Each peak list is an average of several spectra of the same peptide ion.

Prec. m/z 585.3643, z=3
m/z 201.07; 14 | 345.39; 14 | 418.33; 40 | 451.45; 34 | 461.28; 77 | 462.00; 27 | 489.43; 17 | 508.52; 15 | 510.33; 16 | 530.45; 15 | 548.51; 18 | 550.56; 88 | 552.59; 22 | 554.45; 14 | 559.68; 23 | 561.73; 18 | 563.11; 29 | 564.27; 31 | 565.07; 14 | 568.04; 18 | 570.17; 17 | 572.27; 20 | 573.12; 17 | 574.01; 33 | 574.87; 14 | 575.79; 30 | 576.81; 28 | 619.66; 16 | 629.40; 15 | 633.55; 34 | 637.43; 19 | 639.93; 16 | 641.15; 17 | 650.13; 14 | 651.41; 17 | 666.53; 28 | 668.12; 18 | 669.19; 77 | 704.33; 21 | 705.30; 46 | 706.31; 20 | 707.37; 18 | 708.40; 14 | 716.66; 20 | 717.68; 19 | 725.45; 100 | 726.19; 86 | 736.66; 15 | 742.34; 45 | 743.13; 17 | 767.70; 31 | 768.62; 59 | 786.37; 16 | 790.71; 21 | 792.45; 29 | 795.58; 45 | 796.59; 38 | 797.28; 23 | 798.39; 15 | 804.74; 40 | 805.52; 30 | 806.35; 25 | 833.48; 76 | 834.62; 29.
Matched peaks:
345.39	y3
637.43	y5
833.48	y7
633.55	y8++
669.19	y9++
418.33	b1
489.43	b2
559.68	b5++
641.15	b6++
705.30	b7++
790.71	b9++
461.28	a2 or b3++
834.62	y7 M+1
Suggested sequence: [+304.2054]-LAK[+304.2054]PVYEAVR
ID confidence: 99%
Mods: an iTRAQ 8-plex tag on the N-terminus and an iTRAQ 8-plex tag on K3
Share of listed intensity explained: 26%
Backbone bonds with an ion: 7 of 9

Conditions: The sample under study is from Arabidopsis thaliana. Peptide fragmentation: CID. The fragment scans are low resolution (about ±0.5 m/z).